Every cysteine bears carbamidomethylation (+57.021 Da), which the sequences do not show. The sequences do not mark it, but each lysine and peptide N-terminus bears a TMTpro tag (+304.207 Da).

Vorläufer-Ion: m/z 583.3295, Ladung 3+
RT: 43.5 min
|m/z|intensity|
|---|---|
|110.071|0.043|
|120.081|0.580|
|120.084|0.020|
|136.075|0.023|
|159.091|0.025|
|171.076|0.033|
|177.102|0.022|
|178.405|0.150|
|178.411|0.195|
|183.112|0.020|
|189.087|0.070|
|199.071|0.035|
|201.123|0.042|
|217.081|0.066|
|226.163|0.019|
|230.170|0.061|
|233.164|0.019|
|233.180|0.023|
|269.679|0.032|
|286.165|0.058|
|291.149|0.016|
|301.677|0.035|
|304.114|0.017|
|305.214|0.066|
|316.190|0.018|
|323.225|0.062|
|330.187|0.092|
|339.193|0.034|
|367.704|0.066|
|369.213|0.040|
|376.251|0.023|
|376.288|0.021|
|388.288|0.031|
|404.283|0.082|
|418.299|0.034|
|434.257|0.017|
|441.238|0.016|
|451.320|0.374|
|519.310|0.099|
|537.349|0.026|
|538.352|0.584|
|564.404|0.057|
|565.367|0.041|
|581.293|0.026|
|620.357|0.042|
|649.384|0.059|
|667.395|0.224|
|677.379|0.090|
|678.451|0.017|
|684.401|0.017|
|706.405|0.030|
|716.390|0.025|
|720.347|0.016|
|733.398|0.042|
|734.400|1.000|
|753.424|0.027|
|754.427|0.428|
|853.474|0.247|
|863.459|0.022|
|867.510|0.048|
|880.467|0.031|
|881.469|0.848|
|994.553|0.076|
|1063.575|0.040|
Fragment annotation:
734.400: b5
881.469: b6
538.352: y2
120.081: F immonium
754.427: y4
451.320: y1
853.474: a6
667.395: y3
519.310: b2
677.379: b4
404.283: b1
994.553: b7
189.087: internal-DT-28
217.081: internal-DT
305.214: whole tag
649.384: y3-18
867.510: y5
201.123: internal-LS
620.357: b3
1063.575: b8-18
199.071: internal-DT-18
269.679: y2^2
706.405: a5
716.390: b5-18
863.459: b6-18
376.288: a1
183.112: internal-LS-18
226.163: y1^2
434.257: y5^2
304.114: internal-SES
Match: VDTGGFLSESK
Match confidence: confident, 99%
Alternative assignments: none close
Elemental formula: C65[13C]14H128N14[15N]4O25
Theoretical neutral mass: 1746.9649 Da
Precursor error: +1.0 ppm
Explained intensity: 79%
Cleavages seen: 10 of 10
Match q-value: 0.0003
Protein: Myb-related protein B (MYBL2, P10244)
Position in protein: 184-194
Stretches of unproven order: none

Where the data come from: The sample was obtained from Homo sapiens. Sample conditions: strain: HCT116; material: cell lysate; extract: soluble fraction after 48-58 °C heat gradient; multiplexed treatments: water control, O-acetyl-ADP-ribose, ADP-ribose, nicotinamide, NAD, AMP (1 mM each). Protease used: trypsin. Setup: Orbitrap Fusion Lumos, HCD.